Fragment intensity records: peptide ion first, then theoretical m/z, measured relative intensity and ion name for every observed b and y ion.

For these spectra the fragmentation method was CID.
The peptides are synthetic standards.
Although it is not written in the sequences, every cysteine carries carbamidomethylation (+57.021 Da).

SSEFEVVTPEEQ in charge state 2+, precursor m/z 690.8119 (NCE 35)
(276.119,50)[y2] (451.182,20)[b4] (502.214,330)[y4] (580.225,150)[b5] (603.262,1000)[y5] (679.293,60)[b6] (702.330,70)[y6] (778.362,870)[b7]
(801.399,190)[y7] (879.409,250)[b8] (1105.505,50)[b10] (1234.547,110)[b11]

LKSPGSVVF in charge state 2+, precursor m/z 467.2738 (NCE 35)
(166.086,510)[y1] (242.186,600)[b2] (265.155,550)[y2] (329.218,310)[b3] (335.200,80)[b7 2+] (364.223,40)[y3] (384.734,620)[b8 2+] (410.732,40)[y8 2+]
(426.271,40)[b4] (451.255,30)[y4] (483.293,20)[b5] (508.277,30)[y5] (570.325,60)[b6] (605.329,490)[y6] (669.393,840)[b7] (692.361,960)[y7]
(768.461,1000)[b8] (820.456,100)[y8]

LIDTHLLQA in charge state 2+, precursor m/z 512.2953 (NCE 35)
(218.114,30)[y2] (227.175,40)[b2] (399.211,10)[y7 2+] (403.742,20)[b7 2+] (467.771,1000)[b8 2+] (693.393,10)[b6] (797.415,90)[y7] (806.477,110)[b7]
(934.536,10)[b8]

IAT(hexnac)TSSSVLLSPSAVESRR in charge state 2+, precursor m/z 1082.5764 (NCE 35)
(331.220,40)[y2] (418.252,1000)[y3] (489.255,60)[b3] (494.762,130)[y9 2+] (547.295,90)[y4] (551.304,80)[y10 2+] (590.303,20)[b4] (607.846,160)[y11 2+]
(646.363,100)[y5] (657.380,390)[y12 2+] (700.896,300)[y13 2+] (717.400,80)[y6] (744.412,520)[y14 2+] (787.928,320)[y15 2+] (804.432,160)[y7] (838.452,300)[y16 2+]
(901.485,740)[y8] (950.468,460)[b8] (988.517,590)[y9] (990.516,700)[y17 2+] (995.521,20)[b18 2+] (1026.034,290)[y18 2+] (1063.552,20)[b9] (1101.601,240)[y10]
(1176.636,60)[b10] (1214.685,350)[y11] (1263.668,60)[b11] (1313.754,180)[y12] (1360.721,20)[b12] (1400.786,120)[y13] (1487.818,50)[y14] (1574.850,60)[y15]
(1746.901,60)[b16] (1990.034,320)[b18]

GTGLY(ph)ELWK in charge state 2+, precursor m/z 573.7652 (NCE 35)
(216.098,20)[b3] (329.182,80)[b4] (333.192,160)[y2] (409.678,10)[y5 2+] (446.276,40)[y3] (466.220,70)[y6 2+] (494.731,1000)[y7 2+] (545.254,150)[y8 2+]
(701.254,10)[b6] (814.338,70)[b7] (818.348,630)[y5] (931.432,70)[y6] (988.454,390)[y7] (1000.418,100)[b8]

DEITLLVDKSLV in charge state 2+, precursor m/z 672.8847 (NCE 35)
(231.170,182)[y2] (245.077,91)[b2] (318.202,121)[y3] (358.161,61)[b3] (387.242,61)[y7 2+] (443.784,61)[y8 2+] (446.297,91)[y4] (459.209,30)[b4]
(494.308,151)[y9 2+] (514.287,151)[b9 2+] (550.850,303)[y10 2+] (557.803,636)[b10 2+] (561.324,455)[y5] (572.293,242)[b5] (614.345,1000)[b11 2+] (615.371,879)[y11 2+]
(660.393,303)[y6] (685.377,61)[b6] (773.477,182)[y7] (784.445,242)[b7] (886.561,121)[y8] (899.472,182)[b8] (987.608,61)[y9] (1027.567,455)[b9]
(1100.693,91)[y10] (1114.599,545)[b10] (1227.683,303)[b11] (1229.735,121)[y11]

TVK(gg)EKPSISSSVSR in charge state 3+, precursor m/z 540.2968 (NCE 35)
(175.119,10)[y1] (201.123,110)[b2] (262.151,30)[y2] (311.661,10)[y6 2+] (350.703,20)[b5 2+] (361.219,60)[y3] (368.203,10)[y7 2+] (399.229,30)[b6 2+]
(442.745,20)[b7 2+] (443.261,180)[b3] (448.251,120)[y4] (460.246,280)[y9 2+] (499.287,130)[b8 2+] (524.293,130)[y10 2+] (535.283,120)[y5] (572.304,60)[b4]
(586.320,50)[b10 2+] (588.815,280)[y11 2+] (622.315,350)[y6] (629.836,40)[b11 2+] (679.370,20)[b12 2+] (700.399,130)[b5] (709.884,1000)[y12 2+] (722.886,10)[b13 2+]
(735.400,40)[y7] (759.418,50)[y13 2+] (797.452,80)[b6] (822.432,40)[y8] (884.484,40)[b7] (919.484,70)[y9] (997.568,20)[b8]

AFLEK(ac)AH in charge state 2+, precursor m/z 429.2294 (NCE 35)
(156.077,20)[y1] (219.113,420)[b2] (227.114,40)[y2] (320.177,380)[y5 2+] (332.197,170)[b3] (393.711,80)[y6 2+] (397.219,130)[y3] (461.239,60)[b4]
(526.262,420)[y4] (631.345,40)[b5] (639.346,1000)[y5] (702.382,20)[b6]

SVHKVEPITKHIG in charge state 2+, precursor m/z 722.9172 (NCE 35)
(324.167,60)[b3] (326.182,40)[y3] (334.708,50)[y6 2+] (452.262,80)[b4] (496.282,50)[b9 2+] (497.290,20)[y9 2+] (551.330,290)[b5] (555.325,80)[y5]
(560.330,70)[b10 2+] (561.338,60)[y10 2+] (628.859,70)[b11 2+] (629.867,260)[y11 2+] (679.401,30)[y12 2+] (680.373,400)[b6] (685.401,1000)[b12 2+] (765.462,180)[y7]
(890.509,80)[b8] (894.504,50)[y8] (993.573,180)[y9] (1119.652,80)[b10] (1121.668,90)[y10]

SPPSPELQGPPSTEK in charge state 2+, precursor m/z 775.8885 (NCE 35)
(282.145,30)[b3] (369.177,180)[b4] (377.203,30)[y3] (464.235,20)[y4] (561.288,40)[y5] (591.804,380)[y11 2+] (595.272,40)[b6] (635.320,30)[y12 2+]
(658.341,270)[y6] (683.846,1000)[y13 2+] (708.356,120)[b7] (715.362,540)[y7] (732.372,660)[y14 2+] (836.415,230)[b8] (843.421,150)[y8] (893.436,130)[b9]
(956.505,160)[y9] (990.489,30)[b10] (1085.547,30)[y10] (1174.574,30)[b12] (1182.600,810)[y11] (1269.632,180)[y12] (1275.622,30)[b13] (1366.685,740)[y13]
(1404.664,70)[b14]